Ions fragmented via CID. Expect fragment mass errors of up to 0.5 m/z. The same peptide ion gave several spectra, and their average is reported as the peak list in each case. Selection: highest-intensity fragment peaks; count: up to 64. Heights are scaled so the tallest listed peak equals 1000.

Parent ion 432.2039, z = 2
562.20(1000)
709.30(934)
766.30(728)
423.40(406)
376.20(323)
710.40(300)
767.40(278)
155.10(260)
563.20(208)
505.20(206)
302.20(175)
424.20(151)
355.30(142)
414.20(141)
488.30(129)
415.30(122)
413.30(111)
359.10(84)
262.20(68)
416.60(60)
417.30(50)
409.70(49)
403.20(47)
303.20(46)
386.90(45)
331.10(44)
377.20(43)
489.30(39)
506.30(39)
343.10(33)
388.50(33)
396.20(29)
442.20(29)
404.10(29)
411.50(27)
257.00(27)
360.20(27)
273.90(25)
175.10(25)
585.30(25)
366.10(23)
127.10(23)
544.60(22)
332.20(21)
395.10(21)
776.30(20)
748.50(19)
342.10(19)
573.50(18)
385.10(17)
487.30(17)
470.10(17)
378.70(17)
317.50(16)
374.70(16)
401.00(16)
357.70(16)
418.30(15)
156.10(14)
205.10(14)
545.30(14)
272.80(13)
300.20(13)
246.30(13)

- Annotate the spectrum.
  * 127.10 = a2
* 155.10 = b2
* 175.10 = y1
* 262.20 = y2
* 302.20 = b3
* 355.30 = y6^2
* 359.10 = b4
* 360.20 = b4 isotope
* 376.20 = y3
* 377.20 = y3 isotope
* 423.40 = parent-18^2
* 488.30 = b5
* 489.30 = b5 isotope
* 505.20 = y4
* 506.30 = y4 isotope
* 562.20 = y5
* 563.20 = y5 isotope
* 585.30 = b6-17
* 709.30 = y6
* 710.40 = y6 isotope
* 766.30 = y7
* 767.40 = y7 isotope

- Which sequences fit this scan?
  PGFGENSR
Assignment confidence: very strong, 99%
Other candidates: none

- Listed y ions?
  y1, y2, y3, y4, y5, y6 and y7.